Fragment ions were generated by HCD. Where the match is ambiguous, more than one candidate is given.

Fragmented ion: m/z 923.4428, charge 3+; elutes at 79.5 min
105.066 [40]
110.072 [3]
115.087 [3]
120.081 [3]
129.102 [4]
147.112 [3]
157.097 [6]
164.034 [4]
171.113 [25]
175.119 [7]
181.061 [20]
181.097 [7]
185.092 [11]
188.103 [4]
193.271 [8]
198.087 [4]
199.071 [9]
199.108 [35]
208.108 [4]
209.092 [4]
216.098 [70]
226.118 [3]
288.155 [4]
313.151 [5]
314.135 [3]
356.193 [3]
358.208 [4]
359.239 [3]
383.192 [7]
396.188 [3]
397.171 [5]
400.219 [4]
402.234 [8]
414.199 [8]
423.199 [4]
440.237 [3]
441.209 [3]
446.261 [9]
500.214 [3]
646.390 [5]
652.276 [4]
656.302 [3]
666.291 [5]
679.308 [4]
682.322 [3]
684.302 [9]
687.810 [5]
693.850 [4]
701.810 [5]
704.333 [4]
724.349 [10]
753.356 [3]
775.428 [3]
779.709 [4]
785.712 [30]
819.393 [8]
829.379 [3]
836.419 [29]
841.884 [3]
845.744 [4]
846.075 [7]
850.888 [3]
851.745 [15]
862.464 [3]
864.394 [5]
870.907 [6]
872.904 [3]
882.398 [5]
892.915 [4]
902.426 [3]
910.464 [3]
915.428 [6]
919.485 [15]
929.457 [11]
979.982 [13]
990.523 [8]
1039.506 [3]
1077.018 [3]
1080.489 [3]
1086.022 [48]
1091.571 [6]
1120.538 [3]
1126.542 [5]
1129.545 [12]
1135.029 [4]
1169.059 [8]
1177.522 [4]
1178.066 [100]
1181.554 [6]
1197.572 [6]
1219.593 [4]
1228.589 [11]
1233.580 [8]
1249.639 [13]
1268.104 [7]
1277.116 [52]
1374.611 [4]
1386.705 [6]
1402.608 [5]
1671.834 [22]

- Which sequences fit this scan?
  SQPTPSPDTWPTSHASTAGSESSLALR - 99%

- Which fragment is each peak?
  110.072 is imm. H, 157.097 is internal PS-CO, 171.113 is internal PT-CO, 175.119 is y1, 181.097 is internal PT-H2O, 185.092 is internal PS, 188.103 is a2, 198.087 is b2-H2O, 199.071 is b2-NH3, 199.108 is internal PT, 216.098 is b2, 226.118 is internal QP, 288.155 is internal SSL, 313.151 is b3, 314.135 is internal PDT, 359.239 is y3, 383.192 is internal PTPS, 396.188 is b4-H2O, 397.171 is b4-NH3, 414.199 is b4, 423.199 is internal PTSH, 500.214 is internal PDTW, 646.390 is y6, 684.302 is internal PSPDTW, 693.850 is y14++, 775.428 is y7, 819.393 is y24+++, 836.419 is y17++, 851.745 is y25+++, 862.464 is y8, 919.485 is y9, 929.457 is y18++, 979.982 is y19++, 990.523 is y10, 1077.018 is y21-H2O++, 1086.022 is y21++, 1091.571 is y11, 1120.538 is y22-H2O++, 1129.545 is y22++, 1169.059 is y23-H2O++, 1177.522 is b11-NH3, 1178.066 is y23++, 1219.593 is y24-H2O++, 1228.589 is y24++, 1249.639 is y13, 1268.104 is y25-H2O++, 1277.116 is y25++, 1386.705 is y14, 1671.834 is y17